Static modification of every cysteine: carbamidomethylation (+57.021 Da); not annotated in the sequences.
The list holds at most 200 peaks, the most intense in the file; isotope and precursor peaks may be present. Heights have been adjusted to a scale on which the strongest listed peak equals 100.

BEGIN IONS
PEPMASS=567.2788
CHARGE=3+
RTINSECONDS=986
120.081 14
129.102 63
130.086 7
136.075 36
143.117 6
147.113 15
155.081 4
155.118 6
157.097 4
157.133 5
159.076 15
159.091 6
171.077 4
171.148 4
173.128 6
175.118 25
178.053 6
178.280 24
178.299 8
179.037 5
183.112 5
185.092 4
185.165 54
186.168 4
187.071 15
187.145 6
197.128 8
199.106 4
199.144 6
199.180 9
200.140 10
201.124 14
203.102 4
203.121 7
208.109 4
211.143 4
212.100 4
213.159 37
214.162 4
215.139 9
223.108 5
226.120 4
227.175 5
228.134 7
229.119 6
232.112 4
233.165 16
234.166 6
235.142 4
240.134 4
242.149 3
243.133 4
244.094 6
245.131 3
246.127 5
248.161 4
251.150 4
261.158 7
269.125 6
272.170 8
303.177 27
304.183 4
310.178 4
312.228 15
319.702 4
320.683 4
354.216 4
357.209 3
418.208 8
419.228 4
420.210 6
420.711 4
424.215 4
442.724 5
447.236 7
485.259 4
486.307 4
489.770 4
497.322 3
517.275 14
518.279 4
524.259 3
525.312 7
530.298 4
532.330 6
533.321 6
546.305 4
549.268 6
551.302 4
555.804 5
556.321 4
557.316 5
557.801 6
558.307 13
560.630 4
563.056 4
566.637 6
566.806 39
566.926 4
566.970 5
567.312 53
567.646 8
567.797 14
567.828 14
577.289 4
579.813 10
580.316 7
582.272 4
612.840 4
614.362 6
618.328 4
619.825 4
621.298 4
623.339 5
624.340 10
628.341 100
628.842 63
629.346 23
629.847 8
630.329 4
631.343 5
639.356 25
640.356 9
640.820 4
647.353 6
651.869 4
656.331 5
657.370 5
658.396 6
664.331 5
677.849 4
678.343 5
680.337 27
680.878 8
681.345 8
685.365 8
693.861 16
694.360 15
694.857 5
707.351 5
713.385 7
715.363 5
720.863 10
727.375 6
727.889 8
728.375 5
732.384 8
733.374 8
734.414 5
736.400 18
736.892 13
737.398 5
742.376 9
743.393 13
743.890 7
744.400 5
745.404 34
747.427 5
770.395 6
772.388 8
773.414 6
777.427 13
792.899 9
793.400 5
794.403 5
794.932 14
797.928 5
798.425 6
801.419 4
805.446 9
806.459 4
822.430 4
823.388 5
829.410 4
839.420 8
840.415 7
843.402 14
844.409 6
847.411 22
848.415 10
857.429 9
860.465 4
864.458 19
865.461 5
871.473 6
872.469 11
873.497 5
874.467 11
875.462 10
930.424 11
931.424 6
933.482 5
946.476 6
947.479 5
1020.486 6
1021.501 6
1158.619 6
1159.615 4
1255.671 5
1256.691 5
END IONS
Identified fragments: 136.075 [immonium Y], 303.177 [y2], 680.337 [y5], 175.118 [y1], 639.356 [b6], 517.275 [y4], 843.402 [y6], 930.424 [y7], 857.429 [b8], 640.356 [b6 iso1], 681.345 [y5 iso1], 839.420 [b8-H2O], 418.208 [y3], 525.312 [b5], 420.210 [b8-H2O^2+], 770.395 [b7], 844.409 [y6 iso1], 931.424 [y7 iso1], 1020.486 [b9], 304.183 [y2 iso1], 518.279 [y4 iso1], 420.711 [b8-H2O^2+ iso1], 497.322 [a5]
Putative IDs:
1. RLPSANMSYYVDQR: very high, 99%
Modified residues: none; Mass error: -0.1 ppm; Explained intensity: 15%; Backbone bonds with an ion: 9 of 13; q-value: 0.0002; Measured neutral mass: 1698.815 Da; Stretches of unproven order: R1-A5

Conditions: Sampled organism(s): Mus musculus. Recorded for this sample: material: chromatoid body from testis; genotype: control (Smg6 floxed, Ngn3-Cre negative); extract: DDX4 immunoprecipitation (chromatoid body isolation). The protein sample was treated with trypsin for digestion. Acquired on LTQ Orbitrap Elite with HCD.